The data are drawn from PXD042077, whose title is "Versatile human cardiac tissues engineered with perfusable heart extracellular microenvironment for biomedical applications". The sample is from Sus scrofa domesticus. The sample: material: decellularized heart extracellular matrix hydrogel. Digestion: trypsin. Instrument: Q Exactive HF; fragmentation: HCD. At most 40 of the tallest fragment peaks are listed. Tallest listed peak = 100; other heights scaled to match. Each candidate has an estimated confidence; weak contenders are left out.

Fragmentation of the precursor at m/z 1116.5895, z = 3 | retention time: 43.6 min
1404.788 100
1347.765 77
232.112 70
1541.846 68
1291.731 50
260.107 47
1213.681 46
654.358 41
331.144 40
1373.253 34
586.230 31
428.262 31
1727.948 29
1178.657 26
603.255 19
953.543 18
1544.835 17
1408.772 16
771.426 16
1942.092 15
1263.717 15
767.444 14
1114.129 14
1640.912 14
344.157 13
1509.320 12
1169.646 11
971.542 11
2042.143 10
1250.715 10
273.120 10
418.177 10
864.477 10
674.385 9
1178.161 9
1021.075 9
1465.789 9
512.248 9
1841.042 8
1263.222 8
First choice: C[+57.0215]VASNAYGVAQSVVTLSVHGPPTVSVLPEGPVR
Assignment confidence: confident
Could also be: n/a
Mass error: +3.7 ppm
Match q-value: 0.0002
Precursor neutral mass: 3346.747 Da
Ions assigned:
1404.788 100 y14
1347.765 77 y13
232.112 70 a2
1541.846 68 y15
1291.731 50 y26 2+
260.107 47 b2
1213.681 46 y24 2+
654.358 41 y6
331.144 40 b3
1373.253 34 y27 2+
586.230 31 b6-NH3
428.262 31 y4
1727.948 29 y17
1178.657 26 n/a
603.255 19 b6
953.543 18 y9
1544.835 17 y31 2+
1408.772 16 y28 2+
771.426 16 y15 2+
1942.092 15 y19
1263.717 15 y25 2+ 13C
767.444 14 y7
1114.129 14 y22 2+
1640.912 14 y16
344.157 13 int(ASNA)
1509.320 12 y30 2+
1169.646 11 y23-NH3 2+
971.542 11 y19 2+
2042.143 10 n/a
1250.715 10 y12
273.120 10 int(ASN)
418.177 10 b4
864.477 10 y17 2+
674.385 9 y13 2+
1178.161 9 y23 2+
1021.075 9 y20 2+
1465.789 9 y29 2+
512.248 9 n/a
1841.042 8 y18
1263.222 8 y25 2+